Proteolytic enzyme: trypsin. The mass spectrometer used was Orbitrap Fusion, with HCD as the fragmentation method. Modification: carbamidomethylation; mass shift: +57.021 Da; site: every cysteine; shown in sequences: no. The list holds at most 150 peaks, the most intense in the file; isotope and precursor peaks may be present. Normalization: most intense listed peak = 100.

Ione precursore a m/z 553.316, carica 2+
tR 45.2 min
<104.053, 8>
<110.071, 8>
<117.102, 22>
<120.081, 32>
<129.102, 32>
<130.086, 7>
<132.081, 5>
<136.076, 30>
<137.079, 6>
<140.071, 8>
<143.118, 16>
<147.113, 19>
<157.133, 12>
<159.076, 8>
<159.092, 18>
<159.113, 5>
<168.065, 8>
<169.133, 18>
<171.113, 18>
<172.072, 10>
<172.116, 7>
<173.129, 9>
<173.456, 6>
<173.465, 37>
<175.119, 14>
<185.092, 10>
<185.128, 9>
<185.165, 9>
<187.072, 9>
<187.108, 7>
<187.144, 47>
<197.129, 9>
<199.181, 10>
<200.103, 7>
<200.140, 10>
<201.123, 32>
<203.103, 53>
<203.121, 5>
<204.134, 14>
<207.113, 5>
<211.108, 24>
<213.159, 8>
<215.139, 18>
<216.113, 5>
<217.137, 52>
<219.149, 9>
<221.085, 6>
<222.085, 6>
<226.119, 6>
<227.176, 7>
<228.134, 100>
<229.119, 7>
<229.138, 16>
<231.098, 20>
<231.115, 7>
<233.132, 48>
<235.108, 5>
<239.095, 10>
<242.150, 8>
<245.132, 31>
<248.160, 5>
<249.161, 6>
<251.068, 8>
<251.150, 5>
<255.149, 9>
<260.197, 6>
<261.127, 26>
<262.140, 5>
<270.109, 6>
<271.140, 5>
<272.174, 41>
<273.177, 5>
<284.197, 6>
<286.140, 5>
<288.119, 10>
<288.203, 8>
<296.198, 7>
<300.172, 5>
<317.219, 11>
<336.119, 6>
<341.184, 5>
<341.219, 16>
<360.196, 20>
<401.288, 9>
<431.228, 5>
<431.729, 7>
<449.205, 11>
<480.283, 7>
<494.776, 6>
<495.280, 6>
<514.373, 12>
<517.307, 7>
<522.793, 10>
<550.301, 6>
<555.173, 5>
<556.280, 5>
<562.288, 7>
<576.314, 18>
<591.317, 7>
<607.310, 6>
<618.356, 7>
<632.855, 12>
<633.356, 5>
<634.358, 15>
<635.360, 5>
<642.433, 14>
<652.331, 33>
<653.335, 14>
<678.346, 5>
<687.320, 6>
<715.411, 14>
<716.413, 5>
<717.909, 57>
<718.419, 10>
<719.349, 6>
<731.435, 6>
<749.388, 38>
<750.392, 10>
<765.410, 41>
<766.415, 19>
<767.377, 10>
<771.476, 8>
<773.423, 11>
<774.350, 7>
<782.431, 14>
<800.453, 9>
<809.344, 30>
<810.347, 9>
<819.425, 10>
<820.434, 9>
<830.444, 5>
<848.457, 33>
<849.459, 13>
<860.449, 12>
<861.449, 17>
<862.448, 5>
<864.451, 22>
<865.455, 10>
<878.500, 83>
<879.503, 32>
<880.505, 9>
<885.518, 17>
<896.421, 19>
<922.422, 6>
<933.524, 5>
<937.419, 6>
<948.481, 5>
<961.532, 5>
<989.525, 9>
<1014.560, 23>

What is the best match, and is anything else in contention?
VQIIGDYLGK, 99%

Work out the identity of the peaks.
129.102 is y1-18, 130.086 is y1-17, 136.076 is immonium Y, 137.079 is immonium Y isotope, 147.113 is y1, 187.108 is y2-17, 200.140 is a2, 204.134 is y2, 211.108 is b2-17, 228.134 is b2, 229.138 is b2 isotope, 284.197 is IIG internal, 286.140 is IGD internal, 317.219 is y3, 336.119 is GDY internal, 341.219 is b3, 449.205 is IGDY internal, 480.283 is y4, 494.776 is y9-18^2+, 495.280 is y9-18^2+ isotope, 652.331 is y6, 653.335 is y6 isotope, 765.410 is y7, 766.415 is y7 isotope, 878.500 is y8, 879.503 is y8 isotope, 880.505 is y8 2nd isotope, 989.525 is y9-17